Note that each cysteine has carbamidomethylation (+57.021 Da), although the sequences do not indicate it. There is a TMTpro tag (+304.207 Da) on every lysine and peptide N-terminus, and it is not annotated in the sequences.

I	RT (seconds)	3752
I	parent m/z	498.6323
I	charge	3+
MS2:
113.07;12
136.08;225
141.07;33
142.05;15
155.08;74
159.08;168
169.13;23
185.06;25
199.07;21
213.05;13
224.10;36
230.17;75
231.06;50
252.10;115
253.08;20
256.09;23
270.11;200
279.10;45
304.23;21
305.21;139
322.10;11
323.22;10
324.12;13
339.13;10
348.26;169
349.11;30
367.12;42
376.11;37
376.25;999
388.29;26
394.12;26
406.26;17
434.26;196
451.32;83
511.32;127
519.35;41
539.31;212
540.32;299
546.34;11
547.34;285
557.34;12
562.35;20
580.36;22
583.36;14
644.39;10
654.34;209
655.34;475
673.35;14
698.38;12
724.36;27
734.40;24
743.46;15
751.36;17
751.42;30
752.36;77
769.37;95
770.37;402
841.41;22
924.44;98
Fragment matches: y1 451.32; y2 580.36; y4 751.42; b1 434.26; b2 547.34; b3 644.39; b4 743.46; y2-H2O 562.35; y4-NH3 734.40; a1 406.26; a2 519.35; intact tag 305.21
Possible sequences:
1) EIPVGNEK, probability 0.90
Modifications: only the fixed ones | Theoretical neutral mass: 1492.8746 Da | Matched intensity: 16% | Bonds covered: 6 of 7 | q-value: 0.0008 | Species: Mus musculus

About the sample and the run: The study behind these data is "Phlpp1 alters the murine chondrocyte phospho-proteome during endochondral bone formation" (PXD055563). Species: Mus musculus. Conditions of this sample: material: chondrocytes; extract: total protein (unenriched); fraction: 12. Peptides were produced with trypsin as the protease. Run on Orbitrap Fusion Lumos.